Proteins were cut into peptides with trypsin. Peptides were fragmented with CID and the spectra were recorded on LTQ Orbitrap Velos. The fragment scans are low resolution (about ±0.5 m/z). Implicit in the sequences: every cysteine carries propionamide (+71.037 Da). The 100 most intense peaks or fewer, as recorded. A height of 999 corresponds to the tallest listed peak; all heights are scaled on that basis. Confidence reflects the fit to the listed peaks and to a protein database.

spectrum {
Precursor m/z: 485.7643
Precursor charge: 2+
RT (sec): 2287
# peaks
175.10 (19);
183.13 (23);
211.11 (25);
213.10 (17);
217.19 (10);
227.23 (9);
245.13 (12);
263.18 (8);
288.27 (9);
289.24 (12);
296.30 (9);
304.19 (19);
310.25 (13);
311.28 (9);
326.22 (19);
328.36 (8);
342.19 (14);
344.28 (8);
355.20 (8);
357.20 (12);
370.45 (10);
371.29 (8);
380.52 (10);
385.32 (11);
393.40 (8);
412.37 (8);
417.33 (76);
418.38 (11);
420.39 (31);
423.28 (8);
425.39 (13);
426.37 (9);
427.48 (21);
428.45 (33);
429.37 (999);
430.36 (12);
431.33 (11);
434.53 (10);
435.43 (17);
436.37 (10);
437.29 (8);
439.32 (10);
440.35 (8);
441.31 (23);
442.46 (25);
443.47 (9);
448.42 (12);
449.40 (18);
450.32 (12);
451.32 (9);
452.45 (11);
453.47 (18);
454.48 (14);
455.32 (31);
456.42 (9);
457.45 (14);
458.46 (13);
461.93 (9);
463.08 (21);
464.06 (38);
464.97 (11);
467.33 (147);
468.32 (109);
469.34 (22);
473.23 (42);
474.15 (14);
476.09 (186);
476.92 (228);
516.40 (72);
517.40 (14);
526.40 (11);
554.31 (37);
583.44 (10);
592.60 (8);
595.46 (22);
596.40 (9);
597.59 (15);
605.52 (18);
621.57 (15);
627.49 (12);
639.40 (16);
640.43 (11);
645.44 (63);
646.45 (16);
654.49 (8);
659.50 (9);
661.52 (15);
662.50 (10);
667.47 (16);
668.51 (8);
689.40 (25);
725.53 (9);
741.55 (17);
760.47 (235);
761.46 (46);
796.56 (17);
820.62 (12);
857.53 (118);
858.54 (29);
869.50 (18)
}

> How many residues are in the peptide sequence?
It contains 8 residues.

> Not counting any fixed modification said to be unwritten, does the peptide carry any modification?
No modifications to list.

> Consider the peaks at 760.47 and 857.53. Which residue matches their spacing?
Gap: 97.06 | Match: proline (P) | Residue mass: 97.05

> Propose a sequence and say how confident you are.
LPDEVIER - 99%

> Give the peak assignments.
ion	m/z
a2	183.13
b2	211.11
y3	417.33
y3 13C	418.38
y7^2+	429.37
b4	455.32
b4 13C	456.42
parent-18^2+	476.92
y4	516.40
y4 13C	517.40
b5	554.31
y5	645.44
y5 13C	646.45
y6	760.47
y6 13C	761.46
y7	857.53
y7 13C	858.54

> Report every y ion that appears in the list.
y3, y4, y5, y6 and y7.

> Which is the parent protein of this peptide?
DNA mismatch repair protein MutS (mutS, Q187T6), residues 787 to 794.

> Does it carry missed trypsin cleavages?
No site was missed.